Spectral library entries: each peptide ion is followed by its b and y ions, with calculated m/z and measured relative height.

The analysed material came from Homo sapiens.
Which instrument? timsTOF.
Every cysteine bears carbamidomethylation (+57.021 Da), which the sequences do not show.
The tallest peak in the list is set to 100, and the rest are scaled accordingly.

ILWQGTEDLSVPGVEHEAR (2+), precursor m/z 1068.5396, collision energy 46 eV
375.199	36	y3
512.258	90	y4
598.335	46	b5
641.300	85	y5
699.382	66	b6
797.390	64	y7
828.425	41	b7
894.443	44	y8
943.452	48	b8
993.511	52	y9
1080.543	100	y10
1193.627	50	y11
1308.654	39	y12
1339.689	32	b12
1437.697	54	y13

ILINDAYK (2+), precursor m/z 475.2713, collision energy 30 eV
227.175	17	b2
310.176	22	y2
381.213	43	y3
496.240	17	y4
610.283	23	y5
723.367	100	y6
836.451	72	y7

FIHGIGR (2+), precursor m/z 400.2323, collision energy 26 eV
261.160	25	b2
398.219	16	b3
402.246	81	y4
539.305	100	y5
625.346	16	b6
652.389	15	y6

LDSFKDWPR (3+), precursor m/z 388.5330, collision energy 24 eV
287.143	55	y4^2
351.190	44	y5^2
424.724	43	y6^2
458.251	100	y3
468.240	58	y7^2
495.240	36	b8^2
525.754	56	y8^2
573.278	36	y4
701.373	31	y5
848.441	16	y6

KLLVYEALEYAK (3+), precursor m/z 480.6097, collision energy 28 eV
218.150	25	y2
355.270	39	b3
381.213	31	y3
454.339	28	b4
510.256	87	y4
617.402	63	b5
623.340	55	y5
647.358	13	b11^2
694.377	100	y6
746.445	74	b6
817.482	46	b7
823.420	25	y7
930.566	27	b8
986.483	11	y8